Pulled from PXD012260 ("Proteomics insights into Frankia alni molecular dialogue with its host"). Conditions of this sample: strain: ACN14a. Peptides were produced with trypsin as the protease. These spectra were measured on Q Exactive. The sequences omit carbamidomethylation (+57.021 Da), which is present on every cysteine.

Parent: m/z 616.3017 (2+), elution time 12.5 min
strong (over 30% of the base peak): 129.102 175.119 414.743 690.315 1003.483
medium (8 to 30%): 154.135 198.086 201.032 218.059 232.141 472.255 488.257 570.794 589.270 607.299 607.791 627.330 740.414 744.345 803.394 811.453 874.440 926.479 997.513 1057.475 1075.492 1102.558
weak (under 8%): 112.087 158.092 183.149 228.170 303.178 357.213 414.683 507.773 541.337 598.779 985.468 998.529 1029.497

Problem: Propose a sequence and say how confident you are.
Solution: GCADALRGQGAR
Confidence in the match: confident

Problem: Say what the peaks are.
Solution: 112.09 Imm-R-NH3; 158.09 y1-NH3; 175.12 y1; 218.06 b2; 303.18 y3; 414.74 y8 2+; 472.26 y9 2+; 488.26 y5; 507.77 y10 2+; 607.30 parent-H2O 2+; 607.79 parent-NH3 2+; 627.33 y6-NH3; 740.41 y7-NH3; 744.35 b7; 811.45 y8-NH3; 926.48 y9-NH3; 997.51 y10-NH3; 1057.48 b11